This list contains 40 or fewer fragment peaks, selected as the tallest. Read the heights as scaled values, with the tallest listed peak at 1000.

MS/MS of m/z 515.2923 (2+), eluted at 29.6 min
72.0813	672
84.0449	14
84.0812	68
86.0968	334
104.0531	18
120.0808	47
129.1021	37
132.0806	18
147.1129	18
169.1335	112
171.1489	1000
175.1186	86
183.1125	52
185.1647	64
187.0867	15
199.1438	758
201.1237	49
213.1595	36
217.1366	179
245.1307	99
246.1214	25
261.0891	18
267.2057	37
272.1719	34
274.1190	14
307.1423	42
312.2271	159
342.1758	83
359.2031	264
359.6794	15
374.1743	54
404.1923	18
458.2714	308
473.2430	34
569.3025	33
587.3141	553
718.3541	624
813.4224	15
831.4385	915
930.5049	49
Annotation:
* 175.1186 = y(1)
* 359.2031 = y(3)
* 458.2714 = y(4)
* 587.3141 = y(5)
* 718.3541 = y(6)
* 359.6794 = y(6)^2
* 831.4385 = y(7)
* 930.5049 = y(8)
* 199.1438 = b(2)
* 312.2271 = b(3)
* 342.1758 = y(3)-NH3
* 569.3025 = y(5)-H2O
* 813.4224 = y(7)-H2O
* 171.1489 = a(2)
* 185.1647 = int VL-CO
* 213.1595 = int VL
* 217.1366 = int LM-CO
* 245.1307 = int LM
* 261.0891 = int ME
* 374.1743 = int LME
* 473.2430 = int VLME
* 72.0813 = imm. V
* 84.0449 = imm. E-H2O
* 86.0968 = imm. L/I
* 104.0531 = imm. M
Ranking: {"VVLMEVPSR": 0.99}
Calculated monoisotopic mass: 1028.5689 Da
Intensity explained: 92%
Bond coverage: 7 of 8
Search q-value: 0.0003

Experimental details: Salivary glands of four mature females per species dissected, sonicated in extraction buffer, centrifuged; reduced, alkylated, 2D Clean-Up Kit, in-solution trypsin digestion; nanoLC-ESI Q Exactive Plus, positive mode. The sample: material: salivary glands (mature females); extract: soluble protein, trypsin digest. For digestion, trypsin was used. Instrument | Q Exactive Plus.